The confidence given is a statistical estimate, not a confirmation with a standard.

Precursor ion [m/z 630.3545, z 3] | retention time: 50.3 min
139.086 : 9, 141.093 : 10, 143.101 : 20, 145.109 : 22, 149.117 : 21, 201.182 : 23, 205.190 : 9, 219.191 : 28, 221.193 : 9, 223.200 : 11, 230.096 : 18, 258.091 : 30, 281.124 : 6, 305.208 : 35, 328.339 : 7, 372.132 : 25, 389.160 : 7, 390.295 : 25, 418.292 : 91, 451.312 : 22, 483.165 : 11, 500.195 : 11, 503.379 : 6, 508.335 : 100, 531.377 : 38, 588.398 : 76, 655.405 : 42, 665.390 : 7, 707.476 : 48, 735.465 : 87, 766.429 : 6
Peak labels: y1 (451.312); y2 (508.335); y3 (655.405); b1 (418.292); b2 (531.377); b3 (588.398); b4 (735.465); y4-NH3 (766.429); a1 (390.295); a2 (503.379); int PC[+57.0215]-CO (230.096); int PC[+57.0215] (258.091); int PC[+57.0215]N (372.132); whole tag (305.208)
Assignment: [+304.2054]-ILGFPC[+57.0215]NQFGK[+304.2054] (99%)
Modifications: an iTRAQ 8-plex tag on the N-terminus, carbamidomethylation on C6 and an iTRAQ 8-plex tag on K11 | Error: -3.9 ppm | Backbone bonds with an ion: 7 of 10 | Protein's organism: Ctenopharyngodon idella | Neutral mass: 1888.042 Da

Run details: Proteolysis: trypsin. Measurements were performed with Q Exactive as the instrument.